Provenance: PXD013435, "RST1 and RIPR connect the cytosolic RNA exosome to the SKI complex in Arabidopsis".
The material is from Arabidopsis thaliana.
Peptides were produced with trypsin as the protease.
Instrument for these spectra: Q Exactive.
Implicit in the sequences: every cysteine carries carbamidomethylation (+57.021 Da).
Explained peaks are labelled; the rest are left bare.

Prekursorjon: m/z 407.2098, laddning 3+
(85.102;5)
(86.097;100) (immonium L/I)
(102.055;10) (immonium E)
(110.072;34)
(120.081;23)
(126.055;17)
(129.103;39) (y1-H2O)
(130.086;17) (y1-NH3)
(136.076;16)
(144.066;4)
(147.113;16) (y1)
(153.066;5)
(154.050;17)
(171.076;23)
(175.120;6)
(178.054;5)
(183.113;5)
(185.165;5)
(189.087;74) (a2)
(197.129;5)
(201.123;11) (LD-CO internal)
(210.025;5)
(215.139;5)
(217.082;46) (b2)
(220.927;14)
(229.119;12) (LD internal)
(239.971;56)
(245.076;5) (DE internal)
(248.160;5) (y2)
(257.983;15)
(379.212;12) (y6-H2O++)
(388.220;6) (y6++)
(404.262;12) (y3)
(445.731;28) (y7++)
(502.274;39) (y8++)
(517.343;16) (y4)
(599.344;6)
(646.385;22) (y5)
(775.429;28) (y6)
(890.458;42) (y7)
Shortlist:
#1 SELDEELRTK (0.99)
Chemical formula: C50H86N14O21
Intensity explained: 67%
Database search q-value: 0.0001
Neutral mass: 1218.608 Da
Residues the ladder does not order: S1-E2